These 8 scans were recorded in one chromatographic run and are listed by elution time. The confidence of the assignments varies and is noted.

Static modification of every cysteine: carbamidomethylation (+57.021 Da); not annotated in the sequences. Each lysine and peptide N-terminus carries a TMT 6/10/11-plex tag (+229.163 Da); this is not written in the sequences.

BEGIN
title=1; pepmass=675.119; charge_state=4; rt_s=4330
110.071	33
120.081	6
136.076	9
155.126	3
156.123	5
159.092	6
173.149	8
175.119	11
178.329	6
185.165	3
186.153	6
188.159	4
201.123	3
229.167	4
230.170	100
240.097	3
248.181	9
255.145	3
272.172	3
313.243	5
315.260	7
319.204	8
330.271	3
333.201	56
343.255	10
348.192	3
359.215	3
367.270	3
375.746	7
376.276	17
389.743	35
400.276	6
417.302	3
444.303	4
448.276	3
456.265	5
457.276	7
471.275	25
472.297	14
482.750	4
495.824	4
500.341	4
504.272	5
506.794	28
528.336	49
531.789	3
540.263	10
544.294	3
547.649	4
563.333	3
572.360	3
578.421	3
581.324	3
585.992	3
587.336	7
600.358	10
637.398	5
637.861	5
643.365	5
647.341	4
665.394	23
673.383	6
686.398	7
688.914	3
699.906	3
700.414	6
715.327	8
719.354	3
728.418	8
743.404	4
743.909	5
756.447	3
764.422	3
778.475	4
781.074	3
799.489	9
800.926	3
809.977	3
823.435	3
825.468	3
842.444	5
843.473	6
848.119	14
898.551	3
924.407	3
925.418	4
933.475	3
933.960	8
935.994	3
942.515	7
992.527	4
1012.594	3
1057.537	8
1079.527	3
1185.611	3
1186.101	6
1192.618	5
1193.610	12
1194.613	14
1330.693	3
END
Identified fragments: -
Candidates: not identified

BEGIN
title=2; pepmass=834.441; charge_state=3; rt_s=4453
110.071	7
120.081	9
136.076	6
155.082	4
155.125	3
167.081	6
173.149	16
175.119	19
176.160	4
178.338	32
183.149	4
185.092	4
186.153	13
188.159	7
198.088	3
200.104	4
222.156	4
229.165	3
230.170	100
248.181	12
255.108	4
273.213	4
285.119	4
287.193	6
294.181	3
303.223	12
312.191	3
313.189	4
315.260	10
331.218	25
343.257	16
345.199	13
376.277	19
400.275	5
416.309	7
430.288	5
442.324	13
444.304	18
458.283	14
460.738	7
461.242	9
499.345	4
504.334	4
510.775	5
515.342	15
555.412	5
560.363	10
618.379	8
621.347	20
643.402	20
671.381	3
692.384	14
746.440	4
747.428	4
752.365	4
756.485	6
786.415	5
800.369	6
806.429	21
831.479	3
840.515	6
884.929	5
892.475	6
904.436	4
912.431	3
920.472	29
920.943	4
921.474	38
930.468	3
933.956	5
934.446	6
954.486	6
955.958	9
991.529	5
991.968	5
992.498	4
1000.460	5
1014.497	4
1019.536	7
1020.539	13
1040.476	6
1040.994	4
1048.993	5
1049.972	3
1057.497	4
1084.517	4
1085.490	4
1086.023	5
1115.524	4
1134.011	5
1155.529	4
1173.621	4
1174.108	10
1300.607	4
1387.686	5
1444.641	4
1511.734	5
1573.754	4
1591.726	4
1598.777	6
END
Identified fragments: 376.277 (y1 +K) | 504.334 (y3 +GA) | 618.379 (y5 +GG) | 746.440 (y7 +GA) | 954.486 (y9 +GE(na)) | 1511.734 (y15) | 1598.777 (y16 +S) | 331.218 (b1 +T) | 444.304 (b2 +L) | 515.342 (b3 +A) | 643.402 (b4 +Q) | 756.485 (b5 +L) | 430.288 (y2-NH3) | 303.223 (a1) | 416.309 (a2) | 120.081 (imm F) | 230.170 (intact tag)
Candidates:
* TLAQLFSGAQTAEGEGAGGGAK plus a sodium ion in place of a proton (+21.982 Da), site not determined 90%
From protein: Myosin-2 (MYH2, Q9UKX2)

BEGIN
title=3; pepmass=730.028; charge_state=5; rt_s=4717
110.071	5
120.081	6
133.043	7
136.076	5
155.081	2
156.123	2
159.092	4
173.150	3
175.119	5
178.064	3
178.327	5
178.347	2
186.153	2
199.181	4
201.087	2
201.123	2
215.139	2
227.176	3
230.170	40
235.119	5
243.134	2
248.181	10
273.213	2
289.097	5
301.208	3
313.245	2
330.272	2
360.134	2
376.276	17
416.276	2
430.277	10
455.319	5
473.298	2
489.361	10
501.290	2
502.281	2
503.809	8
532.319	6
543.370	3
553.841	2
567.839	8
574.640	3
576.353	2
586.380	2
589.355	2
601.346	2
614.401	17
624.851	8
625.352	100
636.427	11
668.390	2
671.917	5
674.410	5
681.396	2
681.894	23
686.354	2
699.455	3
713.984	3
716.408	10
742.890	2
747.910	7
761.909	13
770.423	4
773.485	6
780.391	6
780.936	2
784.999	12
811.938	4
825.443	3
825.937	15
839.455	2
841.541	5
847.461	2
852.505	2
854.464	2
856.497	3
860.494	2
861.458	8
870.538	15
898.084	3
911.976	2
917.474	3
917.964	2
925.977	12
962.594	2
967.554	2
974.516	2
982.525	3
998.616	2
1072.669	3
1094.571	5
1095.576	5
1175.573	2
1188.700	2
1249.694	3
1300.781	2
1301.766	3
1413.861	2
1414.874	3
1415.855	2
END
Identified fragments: 376.276 (y1 +K) | 489.361 (y2 +I) | 636.427 (y3 +F) | 773.485 (y4 +H) | 870.538 (y5 +P) | 614.401 (y6²⁺ +K) | 671.917 (y7²⁺ +D) | 784.999 (y9²⁺ +II) | 841.541 (y10²⁺ +I) | 898.084 (y11²⁺ +L) | 962.594 (y12²⁺ +E) | 301.208 (b1 +A) | 502.281 (b3 +SN) | 430.277 (b4²⁺ +K) | 503.809 (b5²⁺ +F) | 532.319 (b6²⁺ +G) | 567.839 (b7²⁺ +A) | 1249.694 (b8 +D) | 625.352 (b8²⁺) | 681.894 (b9²⁺ +I) | 761.909 (b10²⁺ +C) | 825.937 (b11²⁺ +Q) | 861.458 (b12²⁺ +A) | 925.977 (b13²⁺ +E) | 982.525 (b14²⁺ +L) | 917.474 (b13-NH3²⁺) | 273.213 (a1) | 199.181 (internal LI-CO) | 201.087 (internal AE) | 215.139 (internal EL-CO) | 227.176 (internal LI) | 235.119 (internal PH) | 243.134 (internal EL) | 289.097 (internal CQ) | 360.134 (internal CQA) | 455.319 (internal KP) | 586.380 (internal IDK) | 110.071 (imm H) | 120.081 (imm F) | 133.043 (imm C(cam)) | 230.170 (intact tag)
Candidates:
* ASNKFGADICQAELIIIDKPHFIK at M+1 99%
Modified residues: only the fixed ones
Matched intensity: 70%
Cleavages seen: 21 of 23
From protein: Titin (TTN, Q8WZ42)
Residues the ladder does not order: S2-N3

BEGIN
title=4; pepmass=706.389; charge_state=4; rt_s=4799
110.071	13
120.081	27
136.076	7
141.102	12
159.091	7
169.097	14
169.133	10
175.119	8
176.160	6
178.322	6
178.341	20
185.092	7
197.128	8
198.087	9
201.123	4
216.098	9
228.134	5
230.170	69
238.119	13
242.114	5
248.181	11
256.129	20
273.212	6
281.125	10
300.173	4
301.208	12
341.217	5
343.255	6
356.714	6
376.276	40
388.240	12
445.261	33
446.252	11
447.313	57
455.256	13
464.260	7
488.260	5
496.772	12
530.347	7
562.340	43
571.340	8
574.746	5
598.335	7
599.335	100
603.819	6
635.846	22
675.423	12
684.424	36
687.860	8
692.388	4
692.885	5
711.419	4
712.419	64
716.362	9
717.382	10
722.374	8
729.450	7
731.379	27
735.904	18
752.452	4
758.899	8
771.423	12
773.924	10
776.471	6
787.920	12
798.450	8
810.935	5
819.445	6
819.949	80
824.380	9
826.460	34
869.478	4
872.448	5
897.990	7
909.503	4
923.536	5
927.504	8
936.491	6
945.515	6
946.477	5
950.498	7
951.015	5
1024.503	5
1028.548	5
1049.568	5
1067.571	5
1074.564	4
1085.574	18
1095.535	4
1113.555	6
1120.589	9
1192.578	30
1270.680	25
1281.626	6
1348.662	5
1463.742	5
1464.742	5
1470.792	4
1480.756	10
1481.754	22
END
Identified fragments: 376.276 (y1 +K) | 447.313 (y2 +A) | 562.340 (y3 +D) | 675.423 (y4 +I) | 776.471 (y5 +T) | 923.536 (y6 +F) | 1074.564 (y7 +E(na)) | 1270.680 (y9 +PV) | 635.846 (y9²⁺) | 692.388 (y10²⁺ +L) | 1470.792 (y11 +S) | 735.904 (y11²⁺) | 771.423 (y12²⁺ +A) | 819.949 (y13²⁺ +P) | 869.478 (y14²⁺ +V) | 897.990 (y15²⁺ +G) | 301.208 (b1 +A) | 388.240 (b2 +S) | 445.261 (b3 +G) | 599.335 (b5 +PG) | 712.419 (b6 +L) | 826.460 (b7 +N) | 927.504 (b8 +T) | 1028.548 (b9 +T) | 1085.574 (b10 +G) | 909.503 (b8-H2O) | 1067.571 (b10-H2O) | 273.212 (a1) | 571.340 (a5) | 684.424 (a6) | 141.102 (internal PA-CO) | 169.097 (internal PA) | 169.133 (internal VP-CO) | 197.128 (internal VP) | 198.087 (internal NT-H2O) | 201.123 (internal SL) | 216.098 (internal NT) | 228.134 (internal LN) | 238.119 (internal PAS-H2O) | 242.114 (internal SGP) | 256.129 (internal PAS) | 120.081 (imm F) | 230.170 (intact tag) | 692.885 (y10²⁺ M+1)
Candidates:
* ASGPGLNTTGVPASLPVEFTIDAK with a sodium ion in place of a proton (+21.982 Da); the site is not settled 90%
From protein: Filamin-A (FLNA, P21333)

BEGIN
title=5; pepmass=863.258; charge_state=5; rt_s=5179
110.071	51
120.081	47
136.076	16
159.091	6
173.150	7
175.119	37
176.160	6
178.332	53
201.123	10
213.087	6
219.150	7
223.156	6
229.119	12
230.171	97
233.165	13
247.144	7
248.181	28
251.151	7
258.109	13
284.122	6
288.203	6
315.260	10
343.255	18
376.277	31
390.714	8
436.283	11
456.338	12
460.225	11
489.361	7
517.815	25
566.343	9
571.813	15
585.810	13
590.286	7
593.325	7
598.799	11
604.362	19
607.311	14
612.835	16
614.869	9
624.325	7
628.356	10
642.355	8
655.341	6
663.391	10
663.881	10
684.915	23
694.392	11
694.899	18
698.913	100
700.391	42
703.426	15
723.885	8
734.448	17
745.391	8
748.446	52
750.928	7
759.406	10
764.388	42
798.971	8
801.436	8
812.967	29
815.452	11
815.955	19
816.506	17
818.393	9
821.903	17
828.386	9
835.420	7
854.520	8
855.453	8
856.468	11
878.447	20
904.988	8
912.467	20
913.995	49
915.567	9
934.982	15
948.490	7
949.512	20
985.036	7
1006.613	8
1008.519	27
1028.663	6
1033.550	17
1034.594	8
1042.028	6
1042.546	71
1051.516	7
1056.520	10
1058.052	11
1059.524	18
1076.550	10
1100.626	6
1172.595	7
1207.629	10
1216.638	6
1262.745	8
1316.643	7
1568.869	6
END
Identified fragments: 175.119 (y1 +R) | 288.203 (y2 +I) | 700.391 (y6) | 912.467 (y8 +PD) | 612.835 (y11²⁺ +GVR) | 764.388 (y14²⁺ +SSE) | 821.903 (y15²⁺ +D) | 878.447 (y16²⁺ +I) | 934.982 (y17²⁺ +L) | 1008.519 (y18²⁺ +F) | 1058.052 (y19²⁺ +V) | 1207.629 (y22²⁺ +ADI) | 343.255 (b1 +L) | 456.338 (b2 +L) | 436.283 (b6²⁺) | 517.815 (b7²⁺ +Y) | 566.343 (b8²⁺ +P) | 614.869 (b9²⁺ +P) | 663.391 (b10²⁺ +P) | 698.913 (b11²⁺ +A) | 748.446 (b12²⁺ +V) | 812.967 (b13²⁺ +E) | 913.995 (b15²⁺ +SD) | 949.512 (b16²⁺ +A) | 985.036 (b17²⁺ +A) | 1042.546 (b18²⁺ +D) | 904.988 (b15-H2O²⁺) | 1033.550 (b18-H2O²⁺) | 315.260 (a1) | 201.123 (internal VE-CO) | 213.087 (internal PD) | 219.150 (internal VF-CO) | 223.156 (internal HI-CO) | 229.119 (internal VE) | 247.144 (internal VF) | 251.151 (internal HI) | 258.109 (internal DAA) | 110.071 (imm H) | 120.081 (imm F) | 136.076 (imm Y) | 230.171 (intact tag)
Candidates:
* LLASTRYPPPAVESDAADIVFLIDSSEGVRPDGFAHIR at M+1 99%
Modified residues: only the fixed ones
Matched intensity: 60%
Cleavages seen: 25 of 37
From protein: Collagen alpha-3(VI) chain (COL6A3, P12111)
Residues the ladder does not order: A3-R6, S14-D15, S25-E27, G28-R30, P31-D32, G33-H36

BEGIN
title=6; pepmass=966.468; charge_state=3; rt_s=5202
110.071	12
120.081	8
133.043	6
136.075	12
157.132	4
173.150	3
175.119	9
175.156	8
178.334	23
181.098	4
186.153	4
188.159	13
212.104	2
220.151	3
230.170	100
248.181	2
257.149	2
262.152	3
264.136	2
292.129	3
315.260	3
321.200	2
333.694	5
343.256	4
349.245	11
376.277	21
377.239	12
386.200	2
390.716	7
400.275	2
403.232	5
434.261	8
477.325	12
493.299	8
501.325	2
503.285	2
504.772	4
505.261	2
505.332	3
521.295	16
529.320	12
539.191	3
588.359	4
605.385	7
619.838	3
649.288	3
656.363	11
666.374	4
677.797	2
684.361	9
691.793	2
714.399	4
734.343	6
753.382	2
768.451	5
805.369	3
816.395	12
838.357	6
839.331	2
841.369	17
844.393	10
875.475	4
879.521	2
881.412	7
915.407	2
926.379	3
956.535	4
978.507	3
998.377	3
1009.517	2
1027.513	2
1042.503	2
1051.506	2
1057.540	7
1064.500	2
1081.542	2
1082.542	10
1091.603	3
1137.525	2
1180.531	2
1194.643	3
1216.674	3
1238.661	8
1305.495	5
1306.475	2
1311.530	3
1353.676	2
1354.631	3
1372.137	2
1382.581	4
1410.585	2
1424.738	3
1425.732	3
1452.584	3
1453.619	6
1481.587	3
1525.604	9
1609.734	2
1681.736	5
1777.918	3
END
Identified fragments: 376.277 (y1 +K) | 477.325 (y2 +T) | 605.385 (y3 +Q) | 768.451 (y4 +Y) | 956.535 (y6 +ST) | 1216.674 (y8 +FL) | 1353.676 (y9 +D(na)) | 1424.738 (y10 +A) | 1027.513 (y16²⁺) | 377.239 (b1 +F) | 434.261 (b2 +G) | 521.295 (b3 +S) | 684.361 (b4 +Y) | 844.393 (b5 +C) | 1042.503 (b7 +PT) | 1681.736 (b13) | 588.359 (y3-NH3) | 1180.531 (y18-NH3²⁺) | 503.285 (b3-H2O) | 349.245 (a1) | 493.299 (a3) | 656.363 (a4) | 816.395 (a5) | 120.081 (imm F) | 133.043 (imm C(cam)) | 136.075 (imm Y) | 230.170 (intact tag) | 1425.732 (y10 M+1)
Candidates:
* FGSYCPTTCGIADFLSTYQTK + a sodium ion in place of a proton (+21.982 Da) (site open) 90%
From protein: Fibrinogen gamma chain (FGG, P02679)

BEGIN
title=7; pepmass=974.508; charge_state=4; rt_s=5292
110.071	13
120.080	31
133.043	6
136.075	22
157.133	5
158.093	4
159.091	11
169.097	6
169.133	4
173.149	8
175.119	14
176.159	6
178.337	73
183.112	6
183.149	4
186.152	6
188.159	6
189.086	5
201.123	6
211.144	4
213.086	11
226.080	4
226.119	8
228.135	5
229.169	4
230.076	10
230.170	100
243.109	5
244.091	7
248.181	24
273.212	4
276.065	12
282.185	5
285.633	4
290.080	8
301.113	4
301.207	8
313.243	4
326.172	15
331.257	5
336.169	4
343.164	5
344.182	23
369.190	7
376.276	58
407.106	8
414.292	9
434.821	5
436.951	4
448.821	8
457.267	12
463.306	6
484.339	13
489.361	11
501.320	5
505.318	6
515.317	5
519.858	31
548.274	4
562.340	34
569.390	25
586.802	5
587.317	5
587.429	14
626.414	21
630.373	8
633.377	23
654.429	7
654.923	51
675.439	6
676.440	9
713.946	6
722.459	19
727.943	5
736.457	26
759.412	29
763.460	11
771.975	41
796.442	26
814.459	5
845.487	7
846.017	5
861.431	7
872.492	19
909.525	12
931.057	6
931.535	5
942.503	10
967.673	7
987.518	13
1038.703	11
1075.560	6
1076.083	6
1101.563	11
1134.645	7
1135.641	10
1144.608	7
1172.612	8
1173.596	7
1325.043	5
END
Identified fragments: 376.276 (y1 +K) | 505.318 (y2 +E) | 562.340 (y3 +G) | 633.377 (y4 +A) | 796.442 (y5 +Y) | 909.525 (y6 +I) | 587.429 (b1 +K) | 448.821 (b4²⁺ +PVI) | 967.673 (b5 +A) | 484.339 (b5²⁺) | 1038.703 (b6 +A) | 519.858 (b6²⁺) | 569.390 (b7²⁺ +V) | 626.414 (b8²⁺ +N) | 654.923 (b9²⁺ +G) | 736.457 (b10²⁺ +Y) | 771.975 (b11²⁺ +A) | 727.943 (b10-NH3²⁺) | 763.460 (b11-NH3²⁺) | 407.106 (internal MCD) | 120.080 (imm F) | 133.043 (imm C(cam)) | 136.075 (imm Y) | 230.170 (intact tag)
Candidates:
* KPVIAAVNGYAFGGGCELAMMCDIIYAGEK at M+2 99%
Modified residues: only the fixed ones
Matched intensity: 47%
Cleavages seen: 15 of 29
From protein: Enoyl-CoA hydratase, mitochondrial (ECHS1, P30084)
Residues the ladder does not order: P2-I4, F12-I24

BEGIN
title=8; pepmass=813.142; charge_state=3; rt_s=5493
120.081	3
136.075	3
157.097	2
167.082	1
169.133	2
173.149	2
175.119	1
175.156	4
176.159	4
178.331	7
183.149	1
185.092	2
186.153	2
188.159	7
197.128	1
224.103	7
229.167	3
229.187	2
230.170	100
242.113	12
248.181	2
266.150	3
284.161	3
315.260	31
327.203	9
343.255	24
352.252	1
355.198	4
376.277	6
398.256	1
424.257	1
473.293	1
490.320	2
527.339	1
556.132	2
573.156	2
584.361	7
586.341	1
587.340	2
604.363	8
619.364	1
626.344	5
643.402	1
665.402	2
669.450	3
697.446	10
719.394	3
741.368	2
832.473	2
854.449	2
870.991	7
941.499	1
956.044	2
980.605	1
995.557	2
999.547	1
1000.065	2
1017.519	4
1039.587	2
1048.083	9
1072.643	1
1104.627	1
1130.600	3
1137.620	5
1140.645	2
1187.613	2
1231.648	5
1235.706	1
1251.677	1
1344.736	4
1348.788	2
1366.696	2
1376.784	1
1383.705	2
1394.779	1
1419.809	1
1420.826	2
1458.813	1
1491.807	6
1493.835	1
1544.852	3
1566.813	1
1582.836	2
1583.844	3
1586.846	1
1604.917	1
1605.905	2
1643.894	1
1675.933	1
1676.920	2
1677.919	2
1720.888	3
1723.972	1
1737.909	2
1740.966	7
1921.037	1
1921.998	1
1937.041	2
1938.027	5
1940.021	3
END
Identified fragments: 376.277 (y1 +K) | 490.320 (y2 +N) | 604.363 (y3 +N) | 741.368 (y4 +D(na)) | 854.449 (y5 +L) | 1017.519 (y6 +Y) | 1130.600 (y7 +L) | 1231.648 (y8 +T) | 1344.736 (y9 +L) | 1544.852 (y11 +SL) | 1740.966 (y13 +PV) | 870.991 (y13²⁺) | 956.044 (y15²⁺ +GL) | 999.547 (y16²⁺ +S) | 1048.083 (y17²⁺ +P) | 343.255 (b1 +L) | 527.339 (b3 +PS) | 584.361 (b4 +G) | 697.446 (b5 +L) | 980.605 (b8 +PVS) | 473.293 (y2-NH3) | 587.340 (y3-NH3) | 315.260 (a1) | 669.450 (a5) | 224.103 (internal PSG-H2O) | 242.113 (internal PSG) | 266.150 (internal PVS-H2O) | 284.161 (internal PVS) | 355.198 (internal PSGL) | 136.075 (imm Y) | 230.170 (intact tag)
Candidates:
* LPSGLPVSLLTLYLDNNK with a sodium ion in place of a proton (+21.982 Da); the site is not settled 90%
From protein: Lumican (LUM, P51884)

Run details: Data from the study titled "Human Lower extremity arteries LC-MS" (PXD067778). In terms of species, the sample is from Homo sapiens. The sample: material: lower extremity artery. Enzyme: trypsin. The peptide ions were fragmented by HCD; the mass spectrometer was TripleTOF 5600.